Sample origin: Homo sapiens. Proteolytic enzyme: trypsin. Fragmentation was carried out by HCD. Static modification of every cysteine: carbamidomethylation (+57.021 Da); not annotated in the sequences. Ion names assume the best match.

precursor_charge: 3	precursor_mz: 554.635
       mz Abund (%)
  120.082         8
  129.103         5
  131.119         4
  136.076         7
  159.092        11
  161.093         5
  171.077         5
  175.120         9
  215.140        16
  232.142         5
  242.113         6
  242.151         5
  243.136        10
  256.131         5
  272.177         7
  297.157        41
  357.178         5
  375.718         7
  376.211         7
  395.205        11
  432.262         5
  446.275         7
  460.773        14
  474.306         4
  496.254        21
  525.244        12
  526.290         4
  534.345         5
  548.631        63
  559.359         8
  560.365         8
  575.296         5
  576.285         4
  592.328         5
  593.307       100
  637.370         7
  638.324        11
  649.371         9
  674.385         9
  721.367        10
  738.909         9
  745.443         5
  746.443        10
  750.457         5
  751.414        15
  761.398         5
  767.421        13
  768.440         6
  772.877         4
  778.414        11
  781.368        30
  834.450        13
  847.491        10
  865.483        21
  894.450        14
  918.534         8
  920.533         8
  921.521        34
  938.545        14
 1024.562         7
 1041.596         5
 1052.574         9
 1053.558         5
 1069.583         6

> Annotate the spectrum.
175.120 y1 +R
232.142 y2 +G
395.205 y3 +Y
496.254 y4 +T
593.307 y5 +P
297.157 y5++
781.368 y7 +GM
894.450 y8 +L
256.131 b3 +GTP
575.296 y5-H2O
576.285 y5-NH3
637.370 b7-H2O
750.457 b8-H2O
357.178 TPAS internal
136.076 Imm-Y

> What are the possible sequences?
GTPASKLILGMPTYGR
Confidence: 90%